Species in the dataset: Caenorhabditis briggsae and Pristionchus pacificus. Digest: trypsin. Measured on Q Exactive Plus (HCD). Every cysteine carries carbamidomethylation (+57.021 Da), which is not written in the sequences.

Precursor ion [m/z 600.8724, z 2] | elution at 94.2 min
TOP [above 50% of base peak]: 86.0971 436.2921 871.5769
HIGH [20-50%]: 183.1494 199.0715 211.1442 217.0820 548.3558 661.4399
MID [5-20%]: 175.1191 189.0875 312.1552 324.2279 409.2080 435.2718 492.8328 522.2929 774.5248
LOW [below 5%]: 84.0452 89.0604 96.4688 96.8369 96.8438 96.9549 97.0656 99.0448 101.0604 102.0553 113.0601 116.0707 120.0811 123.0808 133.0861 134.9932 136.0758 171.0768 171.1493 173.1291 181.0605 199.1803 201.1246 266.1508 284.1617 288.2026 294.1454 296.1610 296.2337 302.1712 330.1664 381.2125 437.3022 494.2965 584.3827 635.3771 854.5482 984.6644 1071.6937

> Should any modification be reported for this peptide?
No, there is none to report.

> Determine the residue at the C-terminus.
R = arginine.

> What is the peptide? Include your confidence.
ESLPLILFLR [0.99]

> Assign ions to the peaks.
84.05	E-H2O immonium
86.10	L/I immonium
102.06	a1
120.08	F immonium
173.13	int. SL-CO
175.12	y1
183.15	int. LP-CO
189.09	a2
199.07	b2-H2O
201.12	int. SL
211.14	int. LP
217.08	b2
288.20	y2
302.17	a3
312.16	b3-H2O
324.23	int. LPL
330.17	b3
409.21	b4-H2O
435.27	y3
436.29	y7++
492.83	y8++
522.29	b5-H2O
548.36	y4
584.38	int. PLILF
635.38	b6-H2O
661.44	y5
774.52	y6
854.55	y7-NH3
871.58	y7
984.66	y8
1071.69	y9